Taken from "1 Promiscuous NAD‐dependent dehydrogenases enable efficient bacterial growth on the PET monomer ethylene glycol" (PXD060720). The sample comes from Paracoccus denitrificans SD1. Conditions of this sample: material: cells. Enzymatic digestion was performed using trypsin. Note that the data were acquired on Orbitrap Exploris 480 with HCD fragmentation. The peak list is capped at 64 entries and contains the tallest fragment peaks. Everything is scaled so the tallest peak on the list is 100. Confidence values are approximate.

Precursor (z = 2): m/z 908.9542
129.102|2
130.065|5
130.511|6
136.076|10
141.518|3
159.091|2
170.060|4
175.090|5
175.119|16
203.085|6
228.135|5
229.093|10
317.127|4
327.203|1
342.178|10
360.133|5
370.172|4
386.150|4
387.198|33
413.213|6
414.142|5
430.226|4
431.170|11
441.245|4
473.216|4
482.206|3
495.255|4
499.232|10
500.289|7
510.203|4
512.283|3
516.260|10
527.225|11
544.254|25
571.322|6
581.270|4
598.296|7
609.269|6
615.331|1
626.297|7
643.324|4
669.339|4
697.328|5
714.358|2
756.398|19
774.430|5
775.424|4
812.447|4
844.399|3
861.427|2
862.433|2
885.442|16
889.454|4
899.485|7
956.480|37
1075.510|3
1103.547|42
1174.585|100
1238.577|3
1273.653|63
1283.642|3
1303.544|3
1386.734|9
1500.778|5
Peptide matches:
#1 AMNNLVAFAEGQALPDR (99%)
Modified residues: none
Molecular formula: C78H125N23O25S
Calculated monoisotopic mass: 1815.8938 Da
Mass error: +0.0 ppm
Species: Paracoccus denitrificans
Stretches of unproven order: A1-M2, G11-Q12, A13-L14, P15-D16
Peak labels: 175.090: a2, 175.119: y1, 203.085: b2, 228.135: int. NL, 229.093: int. NN, 317.127: b3, 327.203: int. NLV, 342.178: int. NNL, 360.133: int. MNN, 370.172: y3-NH3, 387.198: y3, 414.142: b4-NH3, 431.170: b4, 441.245: int. NNLV, 473.216: int. MNNL, 516.260: a5, 527.225: b5-NH3, 544.254: b5, 571.322: y5, 615.331: a6, 626.297: b6-NH3, 643.324: b6, 697.328: b7-NH3, 714.358: b7, 756.398: y7, 844.399: b8-NH3, 861.427: b8, 862.433: b8 isotope, 885.442: y8, 956.480: y9, 1103.547: y10, 1174.585: y11, 1273.653: y12, 1386.734: y13, 1500.778: y14